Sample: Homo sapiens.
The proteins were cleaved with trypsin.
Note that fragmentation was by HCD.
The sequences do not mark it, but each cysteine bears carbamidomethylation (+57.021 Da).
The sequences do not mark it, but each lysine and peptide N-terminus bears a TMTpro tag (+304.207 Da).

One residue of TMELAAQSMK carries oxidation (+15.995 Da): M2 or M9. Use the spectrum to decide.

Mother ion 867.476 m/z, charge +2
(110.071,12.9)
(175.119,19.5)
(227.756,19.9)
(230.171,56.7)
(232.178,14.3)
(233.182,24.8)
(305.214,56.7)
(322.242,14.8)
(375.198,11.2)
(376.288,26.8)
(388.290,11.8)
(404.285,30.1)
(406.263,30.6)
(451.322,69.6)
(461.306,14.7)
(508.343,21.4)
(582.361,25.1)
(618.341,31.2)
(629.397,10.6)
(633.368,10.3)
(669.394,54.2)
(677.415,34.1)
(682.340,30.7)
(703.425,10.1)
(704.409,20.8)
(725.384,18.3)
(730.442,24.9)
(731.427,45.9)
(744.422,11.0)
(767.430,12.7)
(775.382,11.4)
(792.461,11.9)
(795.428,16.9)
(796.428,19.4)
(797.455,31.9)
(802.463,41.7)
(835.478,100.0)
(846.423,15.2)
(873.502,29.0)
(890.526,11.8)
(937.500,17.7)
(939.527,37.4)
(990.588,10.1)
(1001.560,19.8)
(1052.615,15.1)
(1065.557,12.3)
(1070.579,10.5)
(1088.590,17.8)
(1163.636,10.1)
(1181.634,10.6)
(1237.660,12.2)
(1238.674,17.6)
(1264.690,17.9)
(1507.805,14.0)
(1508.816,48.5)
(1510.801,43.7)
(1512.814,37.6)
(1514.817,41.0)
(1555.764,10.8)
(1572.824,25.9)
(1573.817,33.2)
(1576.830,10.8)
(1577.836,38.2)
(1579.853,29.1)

Site assignment: M2 (TM[Oxidation]ELAAQSMK). Placement on M2 fits y3 at 669.394, y4 at 797.455 and y6 at 939.527; placement on M9 does not.

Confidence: 99%
Interpreted peaks:
451.322 y1
582.361 y2
669.394 y3
797.455 y4
939.527 y6
1052.615 y7
406.263 b1
682.340 b3
795.428 b4
937.500 b6
1065.557 b7
1163.636 y8-H2O
1264.690 y9-CH4SO
618.341 b3-CH4SO
731.427 b4-CH4SO
802.463 b5-CH4SO
873.502 b6-CH4SO
1001.560 b7-CH4SO
1088.590 b8-CH4SO
767.430 a4
835.478 prec-CH4SO^2+
305.214 intact tag